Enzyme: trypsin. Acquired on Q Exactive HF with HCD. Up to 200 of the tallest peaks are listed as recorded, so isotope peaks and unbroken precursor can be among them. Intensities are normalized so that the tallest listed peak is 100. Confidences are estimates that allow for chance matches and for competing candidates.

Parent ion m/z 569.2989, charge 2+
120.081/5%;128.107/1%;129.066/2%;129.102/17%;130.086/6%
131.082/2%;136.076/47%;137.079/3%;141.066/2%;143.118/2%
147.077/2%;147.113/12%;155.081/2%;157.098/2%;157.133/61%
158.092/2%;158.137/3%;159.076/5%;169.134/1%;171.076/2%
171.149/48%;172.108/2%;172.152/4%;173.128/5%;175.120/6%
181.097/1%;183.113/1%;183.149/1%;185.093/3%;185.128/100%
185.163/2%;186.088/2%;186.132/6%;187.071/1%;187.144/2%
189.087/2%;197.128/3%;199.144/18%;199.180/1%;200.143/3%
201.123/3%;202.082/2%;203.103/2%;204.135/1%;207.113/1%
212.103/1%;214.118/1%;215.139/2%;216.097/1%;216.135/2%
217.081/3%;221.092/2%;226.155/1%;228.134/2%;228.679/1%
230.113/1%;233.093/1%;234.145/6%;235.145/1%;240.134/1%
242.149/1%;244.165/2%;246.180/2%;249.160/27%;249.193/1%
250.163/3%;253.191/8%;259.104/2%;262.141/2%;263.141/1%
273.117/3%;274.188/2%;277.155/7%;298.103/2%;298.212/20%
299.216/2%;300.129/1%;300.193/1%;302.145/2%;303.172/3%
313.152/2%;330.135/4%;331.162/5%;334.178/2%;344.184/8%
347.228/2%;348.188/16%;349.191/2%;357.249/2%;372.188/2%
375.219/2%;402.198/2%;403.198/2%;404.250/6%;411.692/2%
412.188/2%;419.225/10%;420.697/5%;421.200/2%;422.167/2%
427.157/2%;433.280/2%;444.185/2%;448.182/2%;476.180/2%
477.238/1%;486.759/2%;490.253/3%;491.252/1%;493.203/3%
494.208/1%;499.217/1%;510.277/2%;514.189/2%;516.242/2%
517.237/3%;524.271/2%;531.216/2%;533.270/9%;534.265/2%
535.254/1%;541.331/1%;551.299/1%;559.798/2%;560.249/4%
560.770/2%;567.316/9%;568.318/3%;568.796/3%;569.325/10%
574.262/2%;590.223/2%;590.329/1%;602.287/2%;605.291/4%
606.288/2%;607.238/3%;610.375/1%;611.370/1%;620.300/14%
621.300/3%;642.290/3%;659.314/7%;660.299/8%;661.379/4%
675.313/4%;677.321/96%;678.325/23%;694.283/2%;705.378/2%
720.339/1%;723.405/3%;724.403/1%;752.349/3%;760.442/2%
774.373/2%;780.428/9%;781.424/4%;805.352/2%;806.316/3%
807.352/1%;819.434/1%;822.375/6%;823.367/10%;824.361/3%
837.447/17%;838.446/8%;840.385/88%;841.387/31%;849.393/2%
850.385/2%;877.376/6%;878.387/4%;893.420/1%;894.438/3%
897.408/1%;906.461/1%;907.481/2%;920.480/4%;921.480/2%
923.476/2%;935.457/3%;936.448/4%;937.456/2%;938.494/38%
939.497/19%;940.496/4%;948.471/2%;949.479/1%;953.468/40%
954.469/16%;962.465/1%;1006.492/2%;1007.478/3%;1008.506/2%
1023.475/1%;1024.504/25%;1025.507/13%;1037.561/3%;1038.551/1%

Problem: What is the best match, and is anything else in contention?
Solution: IALYGSNANSK
How sure: 0.99
Also possible: n/a

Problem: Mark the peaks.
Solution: 129.102 = y1-18, 130.086 = y1-17, 136.076 = imm(Y), 137.079 = imm(Y) 13C, 147.113 = y1, 157.133 = a2, 158.092 = int. NA-28, 158.137 = a2 13C, 185.128 = b2, 186.088 = int. NA, 186.132 = b2 13C, 202.082 = int. SN, 216.135 = y2-18, 221.092 = int. YG, 234.145 = y2, 249.160 = int. LY-28, 250.163 = int. LY-28 13C, 259.104 = int. GSN, 273.117 = int. SNA, 277.155 = int. LY, 298.212 = b3, 299.216 = b3 13C, 300.129 = int. NAN, 331.162 = y3-17, 334.178 = int. LYG, 348.188 = y3, 349.191 = y3 13C, 402.198 = y4-17, 411.692 = y8-18^2, 419.225 = y4, 420.697 = y8^2, 421.200 = y8^2 13C, 422.167 = int. YGSN, 477.238 = y9^2, 516.242 = y5-17, 533.270 = y5, 602.287 = y6-18, 620.300 = y6, 621.300 = y6 13C, 659.314 = y7-18, 660.299 = y7-17, 677.321 = y7, 678.325 = y7 13C, 822.375 = y8-18, 840.385 = y8, 841.387 = y8 13C, 935.457 = y9-18, 936.448 = y9-17, 937.456 = y9-17 13C, 953.468 = y9, 954.469 = y9 13C, 1006.492 = y10-18, 1007.478 = y10-17, 1024.504 = y10, 1025.507 = y10 13C